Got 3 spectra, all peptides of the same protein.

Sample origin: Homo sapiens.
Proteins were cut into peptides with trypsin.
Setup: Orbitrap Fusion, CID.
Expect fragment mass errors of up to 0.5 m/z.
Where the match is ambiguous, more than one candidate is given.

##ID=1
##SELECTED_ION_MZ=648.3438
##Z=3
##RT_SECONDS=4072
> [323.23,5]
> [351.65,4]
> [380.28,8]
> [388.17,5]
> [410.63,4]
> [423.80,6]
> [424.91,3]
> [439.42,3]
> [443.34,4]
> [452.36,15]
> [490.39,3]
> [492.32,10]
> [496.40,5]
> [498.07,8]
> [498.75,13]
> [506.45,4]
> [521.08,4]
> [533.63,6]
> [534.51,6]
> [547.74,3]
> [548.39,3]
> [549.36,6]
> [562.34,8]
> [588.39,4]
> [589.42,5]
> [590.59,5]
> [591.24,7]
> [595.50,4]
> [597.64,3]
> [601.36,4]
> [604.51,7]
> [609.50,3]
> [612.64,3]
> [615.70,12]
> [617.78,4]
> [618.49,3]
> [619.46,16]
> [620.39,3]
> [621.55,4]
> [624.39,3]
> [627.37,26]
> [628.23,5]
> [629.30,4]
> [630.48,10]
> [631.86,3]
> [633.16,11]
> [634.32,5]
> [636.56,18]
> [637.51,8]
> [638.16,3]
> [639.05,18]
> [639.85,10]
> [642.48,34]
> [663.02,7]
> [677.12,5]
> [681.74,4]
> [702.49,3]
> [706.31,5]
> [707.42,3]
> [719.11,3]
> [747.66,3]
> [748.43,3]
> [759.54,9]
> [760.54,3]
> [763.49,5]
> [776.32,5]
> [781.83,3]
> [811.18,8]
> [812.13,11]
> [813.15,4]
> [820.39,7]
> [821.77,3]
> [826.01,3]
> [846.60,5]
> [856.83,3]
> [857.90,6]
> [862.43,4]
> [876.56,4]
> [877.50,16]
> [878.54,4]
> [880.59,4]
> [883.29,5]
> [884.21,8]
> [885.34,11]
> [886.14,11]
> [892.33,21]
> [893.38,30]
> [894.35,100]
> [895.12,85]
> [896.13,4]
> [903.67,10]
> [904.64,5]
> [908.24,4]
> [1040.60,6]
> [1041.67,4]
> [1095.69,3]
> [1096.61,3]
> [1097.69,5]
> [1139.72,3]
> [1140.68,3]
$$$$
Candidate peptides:
* [TMTpro]-GGSISGGGYGSGGGK[TMTpro]H (almost certain)
Peaks accounted for: y5^2 380.28 | y7^2 452.36 | b3 506.45 | y9^2 562.34 | y2 588.39 | b4 or y11^2 619.46 | y3-18 627.37 | y3-18 13C 628.23 | parent-18^3 642.48 | y4 702.49 | y5 759.54 | y5 13C 760.54 | b6 763.49 | y6 846.60 | b8 877.50 | b8 13C 878.54 | b15^2 894.35 | y7 903.67 | y7 13C 904.64 | b9 1040.60 | b9 13C 1041.67 | b10 1097.69

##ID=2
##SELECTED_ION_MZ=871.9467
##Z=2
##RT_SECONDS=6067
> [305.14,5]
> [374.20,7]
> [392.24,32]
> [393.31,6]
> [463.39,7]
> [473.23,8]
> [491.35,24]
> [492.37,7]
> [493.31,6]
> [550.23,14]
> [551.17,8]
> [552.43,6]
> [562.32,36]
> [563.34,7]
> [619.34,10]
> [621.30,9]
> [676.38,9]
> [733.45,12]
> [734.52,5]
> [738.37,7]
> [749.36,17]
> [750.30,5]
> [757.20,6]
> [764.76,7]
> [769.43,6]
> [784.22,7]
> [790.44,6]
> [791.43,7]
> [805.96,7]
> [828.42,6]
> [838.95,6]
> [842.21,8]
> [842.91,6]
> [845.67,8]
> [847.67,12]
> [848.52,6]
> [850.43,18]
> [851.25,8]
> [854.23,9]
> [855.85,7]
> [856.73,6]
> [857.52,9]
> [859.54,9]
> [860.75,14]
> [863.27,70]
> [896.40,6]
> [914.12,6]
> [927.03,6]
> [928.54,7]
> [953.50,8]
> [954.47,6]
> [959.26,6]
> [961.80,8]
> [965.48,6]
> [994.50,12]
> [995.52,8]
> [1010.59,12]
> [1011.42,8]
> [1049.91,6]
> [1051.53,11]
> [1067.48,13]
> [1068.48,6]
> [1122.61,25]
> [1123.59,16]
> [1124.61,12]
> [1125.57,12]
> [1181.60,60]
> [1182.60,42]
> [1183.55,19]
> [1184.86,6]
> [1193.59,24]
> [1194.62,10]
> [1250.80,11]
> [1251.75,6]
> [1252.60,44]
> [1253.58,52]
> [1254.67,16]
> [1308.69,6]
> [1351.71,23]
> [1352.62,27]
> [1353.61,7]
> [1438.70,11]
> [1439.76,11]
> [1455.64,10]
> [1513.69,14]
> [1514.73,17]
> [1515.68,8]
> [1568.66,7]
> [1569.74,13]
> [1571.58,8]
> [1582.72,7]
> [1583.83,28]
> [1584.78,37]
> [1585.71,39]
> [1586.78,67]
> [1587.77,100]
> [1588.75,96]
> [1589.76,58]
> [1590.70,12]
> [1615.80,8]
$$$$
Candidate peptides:
* [TMTpro]-SVAGGGGGFGAAGGFGGR (almost certain)
Peaks accounted for: b1 392.24 | b1 13C 393.31 | a2 463.39 | b2-18 473.23 | b2 491.35 | b2 13C 492.37 | y5 493.31 | y6 550.23 | b3 562.32 | b3 13C 563.34 | b4 619.34 | y7 621.30 | b5 676.38 | b6 733.45 | b6 13C 734.52 | y9 749.36 | y9 13C 750.30 | b7 790.44 | parent-18^2 863.27 | y10 896.40 | y11 953.50 | y11 13C 954.47 | b9 994.50 | b9 13C 995.52 | y12 1010.59 | y12 13C 1011.42 | b10 1051.53 | y13 1067.48 | y13 13C 1068.48 | b11 1122.61 | b11 13C 1123.59 | y15 1181.60 | y15 13C 1182.60 | b12 1193.59 | b12 13C 1194.62 | b13 1250.80 | b13 13C 1251.75 | y16 1252.60 | y17 1351.71 | b17 1568.66

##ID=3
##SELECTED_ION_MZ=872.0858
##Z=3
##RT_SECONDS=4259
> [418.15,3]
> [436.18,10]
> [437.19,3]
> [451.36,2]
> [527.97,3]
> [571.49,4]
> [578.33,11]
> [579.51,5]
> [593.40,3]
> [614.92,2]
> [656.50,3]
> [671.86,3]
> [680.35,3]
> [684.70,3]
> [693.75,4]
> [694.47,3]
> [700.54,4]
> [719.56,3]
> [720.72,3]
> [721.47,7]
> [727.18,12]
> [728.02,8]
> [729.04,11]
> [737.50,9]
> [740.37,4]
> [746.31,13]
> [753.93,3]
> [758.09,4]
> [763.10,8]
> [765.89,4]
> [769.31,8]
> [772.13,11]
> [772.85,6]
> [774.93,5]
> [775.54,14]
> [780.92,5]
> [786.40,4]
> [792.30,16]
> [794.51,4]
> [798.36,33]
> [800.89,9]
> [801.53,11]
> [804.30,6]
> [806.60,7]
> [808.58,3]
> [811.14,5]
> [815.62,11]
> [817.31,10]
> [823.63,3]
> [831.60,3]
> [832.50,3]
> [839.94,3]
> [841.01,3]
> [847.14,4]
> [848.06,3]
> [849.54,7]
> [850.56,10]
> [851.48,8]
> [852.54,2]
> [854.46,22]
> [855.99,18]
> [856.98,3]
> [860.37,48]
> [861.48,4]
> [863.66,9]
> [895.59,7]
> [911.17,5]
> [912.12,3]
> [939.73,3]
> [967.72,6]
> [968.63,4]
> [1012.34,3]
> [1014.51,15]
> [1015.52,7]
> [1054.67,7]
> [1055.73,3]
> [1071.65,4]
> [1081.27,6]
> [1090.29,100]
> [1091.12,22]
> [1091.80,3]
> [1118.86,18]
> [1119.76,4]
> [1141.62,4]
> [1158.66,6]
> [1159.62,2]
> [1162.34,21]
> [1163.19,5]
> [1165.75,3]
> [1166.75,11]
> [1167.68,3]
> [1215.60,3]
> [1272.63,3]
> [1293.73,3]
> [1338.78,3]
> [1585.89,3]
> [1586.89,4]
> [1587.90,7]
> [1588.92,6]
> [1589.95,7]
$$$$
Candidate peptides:
* [TMTpro]-GGSSSGGGYGSGGGGSSSVK[TMTpro]GSSGE (almost certain)
Peaks accounted for: y5-18 418.15 | y5 436.18 | y5 13C 437.19 | b4 593.40 | y12^2 671.86 | b5 680.35 | y13^2 700.54 | y14^2 729.04 | b6 or b16^2 737.50 | b17-18^2 or y15^2 772.13 | y16-18^2 or y16-17^2 792.30 | b7 794.51 | y16^2 800.89 | b18-18^2 815.62 | y6-18 850.56 | y18^2 911.17 | b9 1014.51 | b9 13C 1015.52 | y8 1054.67 | y8 13C 1055.73 | b10 1071.65 | b20^2 1090.29 | b21^2 1118.86 | y9 1141.62 | b11 1158.66 | b11 13C 1159.62 | b22^2 1162.34 | b12 1215.60 | b13 1272.63

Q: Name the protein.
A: Keratin, type II cytoskeletal 2 epidermal (KRT2, P35908).

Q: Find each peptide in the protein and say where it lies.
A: SVAGGGGGFGAAGGFGGR (75-92), GGSISGGGYGSGGGKH (581-596), GGSSSGGGYGSGGGGSSSVKGSSGE (604-628).

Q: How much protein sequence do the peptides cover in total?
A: 59 of 639 residues (9%).